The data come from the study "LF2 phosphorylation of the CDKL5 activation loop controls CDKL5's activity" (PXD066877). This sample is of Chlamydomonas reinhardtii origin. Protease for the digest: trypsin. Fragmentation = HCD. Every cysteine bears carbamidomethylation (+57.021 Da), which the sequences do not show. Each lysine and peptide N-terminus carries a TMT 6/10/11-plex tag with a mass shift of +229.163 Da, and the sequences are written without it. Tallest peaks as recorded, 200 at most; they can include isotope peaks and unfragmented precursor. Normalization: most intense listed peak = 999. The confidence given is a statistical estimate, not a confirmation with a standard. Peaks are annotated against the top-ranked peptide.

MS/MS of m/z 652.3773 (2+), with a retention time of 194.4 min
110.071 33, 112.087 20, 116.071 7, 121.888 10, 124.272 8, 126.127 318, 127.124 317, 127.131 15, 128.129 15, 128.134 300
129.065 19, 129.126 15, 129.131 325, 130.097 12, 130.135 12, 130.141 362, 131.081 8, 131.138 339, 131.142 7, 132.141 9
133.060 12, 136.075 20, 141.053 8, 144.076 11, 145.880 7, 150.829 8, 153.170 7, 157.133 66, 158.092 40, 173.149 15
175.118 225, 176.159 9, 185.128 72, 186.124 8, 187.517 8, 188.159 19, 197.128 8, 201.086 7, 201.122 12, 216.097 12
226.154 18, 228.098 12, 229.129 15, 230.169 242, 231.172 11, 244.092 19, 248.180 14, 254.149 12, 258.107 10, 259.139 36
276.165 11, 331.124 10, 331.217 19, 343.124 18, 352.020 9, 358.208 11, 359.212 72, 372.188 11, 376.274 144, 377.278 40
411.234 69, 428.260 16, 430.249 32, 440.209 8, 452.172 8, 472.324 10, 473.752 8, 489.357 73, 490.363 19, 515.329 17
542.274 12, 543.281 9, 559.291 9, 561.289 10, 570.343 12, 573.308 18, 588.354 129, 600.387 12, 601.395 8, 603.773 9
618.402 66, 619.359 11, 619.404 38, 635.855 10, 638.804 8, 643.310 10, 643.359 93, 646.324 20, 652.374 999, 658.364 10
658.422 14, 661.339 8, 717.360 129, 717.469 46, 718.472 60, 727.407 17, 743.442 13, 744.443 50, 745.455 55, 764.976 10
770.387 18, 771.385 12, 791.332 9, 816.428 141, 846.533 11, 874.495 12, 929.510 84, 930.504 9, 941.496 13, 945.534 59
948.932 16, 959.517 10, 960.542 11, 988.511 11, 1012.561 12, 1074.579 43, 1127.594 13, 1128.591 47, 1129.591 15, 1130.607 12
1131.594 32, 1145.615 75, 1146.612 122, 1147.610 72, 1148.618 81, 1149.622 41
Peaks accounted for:
- y1, 175.118
- y2, 276.165
- y6, 658.422
- y7, 745.455
- y8, 874.495
- y9, 945.534
- b1, 359.212
- b2, 430.249
- b3, 559.291
- b4, 646.324
- b5, 717.360
- b6, 816.428
- b7, 929.510
- y1-NH3, 158.092
- y2-NH3, 259.139
- y3-NH3, 358.208
- a1, 331.217
- parent²⁺, 652.374
- imm(R-NH3), 112.087
- tag ion, 230.169
- tag reporter, 126.127
- tag reporter, 127.124
- tag reporter, 127.131
- tag reporter, 128.129
- tag reporter, 128.134
- tag reporter, 129.126
- tag reporter, 129.131
- tag reporter, 130.135
- tag reporter, 130.141
- tag reporter, 131.138
- tag reporter, 131.142
- tag reporter+i, 132.141
- tag ion+i, 231.172
Candidate peptides:
1. EAQ[+0.9840]SAVLVTR	secure, 99%
Theoretical neutral mass: 1302.7346 Da | Precursor mass error: +4.2 ppm | Backbone bonds with an ion: 9 of 9 | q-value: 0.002 | From protein: Dynein axonemal intermediate chain 4 (BOP5, Q5XPS1) | Taxon: Chlamydomonas reinhardtii | Residues the ladder does not order: none